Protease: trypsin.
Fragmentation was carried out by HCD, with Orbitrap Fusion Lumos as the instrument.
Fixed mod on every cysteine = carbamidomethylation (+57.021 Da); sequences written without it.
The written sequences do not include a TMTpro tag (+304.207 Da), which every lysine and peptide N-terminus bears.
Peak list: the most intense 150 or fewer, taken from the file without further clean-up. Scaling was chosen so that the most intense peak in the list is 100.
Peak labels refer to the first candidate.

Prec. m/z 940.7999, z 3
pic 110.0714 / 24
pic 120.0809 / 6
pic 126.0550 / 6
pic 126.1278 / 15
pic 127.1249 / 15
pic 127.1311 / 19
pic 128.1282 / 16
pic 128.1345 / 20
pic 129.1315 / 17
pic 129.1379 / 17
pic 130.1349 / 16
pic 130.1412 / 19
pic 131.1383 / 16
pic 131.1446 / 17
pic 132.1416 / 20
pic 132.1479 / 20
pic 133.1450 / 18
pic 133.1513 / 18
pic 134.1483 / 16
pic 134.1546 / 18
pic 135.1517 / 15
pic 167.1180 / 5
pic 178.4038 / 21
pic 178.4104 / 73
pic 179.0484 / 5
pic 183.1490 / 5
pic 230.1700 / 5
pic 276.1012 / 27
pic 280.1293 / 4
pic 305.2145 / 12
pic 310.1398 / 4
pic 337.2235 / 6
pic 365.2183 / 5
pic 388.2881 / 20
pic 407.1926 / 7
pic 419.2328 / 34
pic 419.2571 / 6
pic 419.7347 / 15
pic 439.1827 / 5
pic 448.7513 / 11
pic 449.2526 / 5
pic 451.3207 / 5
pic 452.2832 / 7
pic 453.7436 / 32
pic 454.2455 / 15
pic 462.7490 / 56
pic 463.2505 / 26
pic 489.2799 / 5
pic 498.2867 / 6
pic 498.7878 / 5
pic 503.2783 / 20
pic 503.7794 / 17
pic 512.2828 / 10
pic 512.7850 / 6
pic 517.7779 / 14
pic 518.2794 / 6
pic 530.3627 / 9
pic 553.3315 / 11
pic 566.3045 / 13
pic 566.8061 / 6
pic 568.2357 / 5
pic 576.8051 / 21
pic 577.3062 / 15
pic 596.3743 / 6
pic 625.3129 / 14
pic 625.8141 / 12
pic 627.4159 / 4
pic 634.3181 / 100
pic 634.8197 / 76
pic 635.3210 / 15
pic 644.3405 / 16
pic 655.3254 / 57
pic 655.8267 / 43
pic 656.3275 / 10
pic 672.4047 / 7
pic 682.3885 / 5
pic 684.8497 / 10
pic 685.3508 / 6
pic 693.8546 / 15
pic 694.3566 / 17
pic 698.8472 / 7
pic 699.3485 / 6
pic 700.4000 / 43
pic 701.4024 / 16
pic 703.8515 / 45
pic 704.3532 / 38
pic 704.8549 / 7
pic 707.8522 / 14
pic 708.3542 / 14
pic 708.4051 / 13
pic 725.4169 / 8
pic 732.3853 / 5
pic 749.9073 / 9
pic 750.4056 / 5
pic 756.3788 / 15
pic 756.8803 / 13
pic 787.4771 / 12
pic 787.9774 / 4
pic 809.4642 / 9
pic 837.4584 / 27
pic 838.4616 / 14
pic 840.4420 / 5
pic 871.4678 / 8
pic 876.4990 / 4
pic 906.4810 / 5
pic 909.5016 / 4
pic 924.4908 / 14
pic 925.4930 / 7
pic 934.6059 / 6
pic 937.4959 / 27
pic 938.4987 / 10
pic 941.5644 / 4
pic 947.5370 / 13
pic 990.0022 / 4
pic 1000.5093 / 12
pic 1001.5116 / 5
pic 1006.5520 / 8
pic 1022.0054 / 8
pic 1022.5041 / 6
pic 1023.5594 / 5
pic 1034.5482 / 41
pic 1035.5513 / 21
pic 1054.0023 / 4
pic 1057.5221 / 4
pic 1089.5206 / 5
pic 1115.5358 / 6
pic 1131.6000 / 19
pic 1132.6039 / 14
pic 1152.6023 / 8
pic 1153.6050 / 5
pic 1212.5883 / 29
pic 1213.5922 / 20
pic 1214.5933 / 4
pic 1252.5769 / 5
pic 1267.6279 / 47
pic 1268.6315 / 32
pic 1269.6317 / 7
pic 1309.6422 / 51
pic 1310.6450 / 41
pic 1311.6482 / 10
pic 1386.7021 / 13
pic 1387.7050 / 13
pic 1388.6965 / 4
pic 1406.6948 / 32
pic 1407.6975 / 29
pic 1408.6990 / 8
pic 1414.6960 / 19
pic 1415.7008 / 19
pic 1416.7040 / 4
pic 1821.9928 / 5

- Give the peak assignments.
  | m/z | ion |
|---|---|
| 179.0484 | y1 |
| 276.1012 | y2 |
| 708.4051 | y3 |
| 871.4678 | y4 |
| 1000.5093 | y5 |
| 1115.5358 | y6 |
| 1212.5883 | y7 |
| 1309.6422 | y8 |
| 655.3254 | y8^2 |
| 1406.6948 | y9 |
| 703.8515 | y9^2 |
| 452.2832 | b1 |
| 553.3315 | b2 |
| 700.4000 | b3 |
| 837.4584 | b4 |
| 419.2328 | b4^2 |
| 924.4908 | b5 |
| 462.7490 | b5^2 |
| 1023.5594 | b6 |
| 512.2828 | b6^2 |
| 1152.6023 | b7 |
| 576.8051 | b7^2 |
| 1267.6279 | b8 |
| 634.3181 | b8^2 |
| 1414.6960 | b9 |
| 707.8522 | b9^2 |
| 756.3788 | b10^2 |
| 682.3885 | b3-18 |
| 906.4810 | b5-18 |
| 453.7436 | b5-18^2 |
| 503.2783 | b6-18^2 |
| 625.3129 | b8-18^2 |
| 698.8472 | b9-18^2 |
| 672.4047 | a3 |
| 809.4642 | a4 |
| 1386.7021 | a9 |
| 310.1398 | int(PPD) |
| 407.1926 | int(PPPD) |
| 439.1827 | int(PPDE) |
| 530.3627 | int(KP) |
| 596.3743 | int(YK) |
| 725.4169 | int(EYK) |
| 840.4420 | int(DEYK) |
| 937.4959 | int(PDEYK) |
| 1034.5482 | int(PPDEYK) |
| 110.0714 | immonium H |
| 120.0809 | immonium F |
| 305.2145 | tag ion |
| 126.1278 | tag reporter |
| 127.1249 | tag reporter |
| 127.1311 | tag reporter |
| 128.1282 | tag reporter |
| 128.1345 | tag reporter |
| 129.1315 | tag reporter |
| 129.1379 | tag reporter |
| 130.1349 | tag reporter |
| 130.1412 | tag reporter |
| 131.1383 | tag reporter |
| 131.1446 | tag reporter |
| 132.1416 | tag reporter |
| 132.1479 | tag reporter |
| 133.1450 | tag reporter |
| 133.1513 | tag reporter |
| 134.1483 | tag reporter |
| 134.1546 | tag reporter |
| 135.1517 | tag reporter |
| 419.7347 | b4^2+i |
| 454.2455 | b5-18^2+i |
| 463.2505 | b5^2+i |
| 503.7794 | b6-18^2+i |
| 512.7850 | b6^2+i |
| 577.3062 | b7^2+i |
| 625.8141 | b8-18^2+i |
| 634.8197 | b8^2+i |
| 635.3210 | b8^2+2i |
| 655.8267 | y8^2+i |
| 656.3275 | y8^2+2i |
| 699.3485 | b9-18^2+i |
| 701.4024 | b3+i |
| 704.3532 | y9^2+i |
| 704.8549 | y9^2+2i |
| 708.3542 | b9^2+i |
| 756.8803 | b10^2+i |
| 838.4616 | b4+i |
| 925.4930 | b5+i |
| 938.4987 | int(PDEYK)+i |
| 1001.5116 | y5+i |
| 1035.5513 | int(PPDEYK)+i |
| 1153.6050 | b7+i |
| 1213.5922 | y7+i |
| 1214.5933 | y7+2i |
| 1268.6315 | b8+i |
| 1269.6317 | b8+2i |
| 1310.6450 | y8+i |
| 1311.6482 | y8+2i |
| 1387.7050 | a9+i |
| 1388.6965 | a9+2i |
| 1407.6975 | y9+i |
| 1408.6990 | y9+2i |
| 1415.7008 | b9+i |
| 1416.7040 | b9+2i |

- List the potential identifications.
  FTFHSVEDFPPPDEYKPC, 99%